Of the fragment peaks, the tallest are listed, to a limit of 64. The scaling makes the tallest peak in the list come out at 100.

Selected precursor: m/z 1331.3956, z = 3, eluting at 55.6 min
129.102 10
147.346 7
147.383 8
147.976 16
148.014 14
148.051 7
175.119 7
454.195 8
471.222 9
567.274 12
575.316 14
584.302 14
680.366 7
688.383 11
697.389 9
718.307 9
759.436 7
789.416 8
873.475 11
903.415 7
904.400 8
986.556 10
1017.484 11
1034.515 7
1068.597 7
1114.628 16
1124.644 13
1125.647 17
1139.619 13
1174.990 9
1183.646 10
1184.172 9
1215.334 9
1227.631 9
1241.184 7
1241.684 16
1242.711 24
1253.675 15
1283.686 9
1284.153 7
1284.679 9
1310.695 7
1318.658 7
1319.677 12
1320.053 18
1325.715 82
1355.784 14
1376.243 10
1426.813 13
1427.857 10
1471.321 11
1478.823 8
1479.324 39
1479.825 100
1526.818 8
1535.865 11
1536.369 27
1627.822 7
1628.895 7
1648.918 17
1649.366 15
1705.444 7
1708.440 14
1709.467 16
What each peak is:
575.316 y_5
759.436 y_7 +AL
873.475 y_8 +N
986.556 y_9 +L
1114.628 y_10 +Q
1242.711 y_11 +K
1355.784 y_12 +I
1426.813 y_13 +A
1241.184 y_23²⁺
471.222 b_4
584.302 b_5 +L
697.389 b_6 +I
1283.686 b_12
1709.467 b_32²⁺
129.102 y_1-H2O
1125.647 y_21-NH3²⁺
454.195 b_4-NH3
567.274 b_5-NH3
680.366 b_6-NH3
1310.695 b_25-NH3²⁺
1325.715 parent-NH3³⁺
1241.684 y_23²⁺ 13C
1284.679 b_12 13C
Matches:
#1 QNIDLISSANKVLDDVKDNAAVEIAIKQLNALTQQAK, probability 90%
Monoisotopic mass: 3991.1590 Da | Share of listed intensity explained: 38% | Cleavages seen: 13 of 36 | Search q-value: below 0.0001 | Species: Akkermansia muciniphila | Stretches of unproven order: Q1-D4, S7-V12, L13-D14, D15-I24, A31-L32, T33-K37

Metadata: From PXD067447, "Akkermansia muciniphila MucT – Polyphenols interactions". organism=Akkermansia muciniphila ATCC BAA-835. Experimental condition: strain: MucT (ATCC BAA-835); material: cells; medium: basal medium; treatment: vehicle control; time: 21 h. The enzyme used for digestion was trypsin. Recorded with HCD fragmentation (instrument: Orbitrap Exploris 480).